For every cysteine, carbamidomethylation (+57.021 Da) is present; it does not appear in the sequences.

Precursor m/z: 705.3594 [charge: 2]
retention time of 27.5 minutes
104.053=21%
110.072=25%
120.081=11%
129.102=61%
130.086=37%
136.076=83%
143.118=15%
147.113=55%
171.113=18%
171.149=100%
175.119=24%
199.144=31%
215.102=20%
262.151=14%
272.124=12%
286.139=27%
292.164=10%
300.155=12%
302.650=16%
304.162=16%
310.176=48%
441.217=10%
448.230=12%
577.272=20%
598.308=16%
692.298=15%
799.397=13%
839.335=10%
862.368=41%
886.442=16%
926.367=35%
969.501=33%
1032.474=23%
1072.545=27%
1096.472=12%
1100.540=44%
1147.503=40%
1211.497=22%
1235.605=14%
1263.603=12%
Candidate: VDALERDVAMYK (prob. 0.99)
Mods: none
Calculated monoisotopic mass: 1408.7021 Da
Precursor mass error: +1.6 ppm
Bonds covered: 6 of 11
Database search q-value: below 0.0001
Order not shown by the fragments: V1-D2, L4-D7, V8-A9
Fragment matches:
104.053=21% M immonium
110.072=25% unknown
120.081=11% unknown
129.102=61% y1-H2O+
130.086=37% y1-NH3+
136.076=83% Y immonium
143.118=15% unknown
147.113=55% y1+
171.113=18% unknown
171.149=100% unknown
175.119=24% unknown
199.144=31% unknown
215.102=20% b2+
262.151=14% unknown
272.124=12% unknown
286.139=27% b3+
292.164=10% y2-H2O+
300.155=12% int(DAL)
302.650=16% unknown
304.162=16% unknown
310.176=48% y2+
441.217=10% y3+
448.230=12% unknown
577.272=20% unknown
598.308=16% y10++
692.298=15% unknown
799.397=13% b7+
839.335=10% unknown
862.368=41% unknown
886.442=16% unknown
926.367=35% unknown
969.501=33% b9+
1032.474=23% unknown
1072.545=27% a10+
1096.472=12% unknown
1100.540=44% b10+
1147.503=40% unknown
1211.497=22% unknown
1235.605=14% a11+
1263.603=12% b11+
Probable second peptide in the scan: VVDGLSM[Oxidation]DEWSR, 2+, precursor 705.32. Ions: y1+ 175.119, b2+ 199.144, y2+ 262.151, y3+ 448.230, y4+ 577.272, y5+ 692.298, y6+ 839.335, y7+ 926.367, y9+ 1096.472, y10+ 1211.497

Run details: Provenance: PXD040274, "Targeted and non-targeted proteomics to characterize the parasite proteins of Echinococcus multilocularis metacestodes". The sample derives from Echinococcus multilocularis. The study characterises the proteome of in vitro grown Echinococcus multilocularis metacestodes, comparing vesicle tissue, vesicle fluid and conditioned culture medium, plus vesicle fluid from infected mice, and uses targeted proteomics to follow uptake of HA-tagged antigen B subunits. Sample conditions: material: metacestode vesicle tissue; method: nanoLC C18, Q Exactive, data-dependent label-free. Protease used: trypsin. Fragmentation used: HCD.